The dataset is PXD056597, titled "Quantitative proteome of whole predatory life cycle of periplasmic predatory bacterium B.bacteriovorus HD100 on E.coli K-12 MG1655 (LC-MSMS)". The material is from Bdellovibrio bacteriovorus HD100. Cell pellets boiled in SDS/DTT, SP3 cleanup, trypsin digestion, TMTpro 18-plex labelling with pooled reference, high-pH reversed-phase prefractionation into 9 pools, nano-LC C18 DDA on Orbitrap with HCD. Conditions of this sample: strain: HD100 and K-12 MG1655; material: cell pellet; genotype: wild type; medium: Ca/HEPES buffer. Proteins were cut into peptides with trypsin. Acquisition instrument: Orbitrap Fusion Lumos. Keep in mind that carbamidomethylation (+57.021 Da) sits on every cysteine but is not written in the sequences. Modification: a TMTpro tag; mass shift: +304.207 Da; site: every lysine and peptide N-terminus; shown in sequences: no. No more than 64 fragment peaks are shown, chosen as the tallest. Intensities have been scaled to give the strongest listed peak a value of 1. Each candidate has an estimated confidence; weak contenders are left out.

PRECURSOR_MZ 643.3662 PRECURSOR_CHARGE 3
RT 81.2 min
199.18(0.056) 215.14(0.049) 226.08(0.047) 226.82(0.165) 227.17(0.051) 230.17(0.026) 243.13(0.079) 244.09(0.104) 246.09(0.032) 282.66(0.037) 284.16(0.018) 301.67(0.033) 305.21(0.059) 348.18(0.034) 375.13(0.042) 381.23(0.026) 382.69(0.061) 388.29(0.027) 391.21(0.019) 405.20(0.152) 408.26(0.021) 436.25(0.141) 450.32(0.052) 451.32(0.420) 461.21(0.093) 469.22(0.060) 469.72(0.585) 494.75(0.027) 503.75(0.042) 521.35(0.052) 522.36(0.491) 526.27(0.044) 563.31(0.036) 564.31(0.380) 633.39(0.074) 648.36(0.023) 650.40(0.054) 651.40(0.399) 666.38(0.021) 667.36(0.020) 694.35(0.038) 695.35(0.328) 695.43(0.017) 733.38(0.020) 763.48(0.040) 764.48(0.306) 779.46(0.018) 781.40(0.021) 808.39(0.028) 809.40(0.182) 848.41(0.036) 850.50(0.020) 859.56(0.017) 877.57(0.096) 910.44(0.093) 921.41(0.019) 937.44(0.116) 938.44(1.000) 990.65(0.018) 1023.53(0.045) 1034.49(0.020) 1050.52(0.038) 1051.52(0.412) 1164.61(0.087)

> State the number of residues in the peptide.
Number of residues: 11.

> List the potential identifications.
* MQMNEIILEAK (confidence 99%)

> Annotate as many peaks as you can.
b5 (938.44), y2 (522.36), y1 (451.32), b6 (1051.52), y3 (651.40), b2 (564.31), b3 (695.35), y4 (764.48), b4 (809.40), b1 (436.25), int. NE (244.09), y5 (877.57), a5 (910.44), b7 (1164.61), int. EI (243.13), y3-H2O (633.39), tag ion (305.21), int. II-CO (199.18), int. II (227.17), int. EI-CO (215.14), int. NE-H2O (226.08), a6 (1023.53), int. MNE (375.13), int. MN (246.09), a1 (408.26), a4 (781.40), a3 (667.36), b6-NH3 (1034.49), b5-NH3 (921.41), y6 (990.65), y5-H2O (859.56)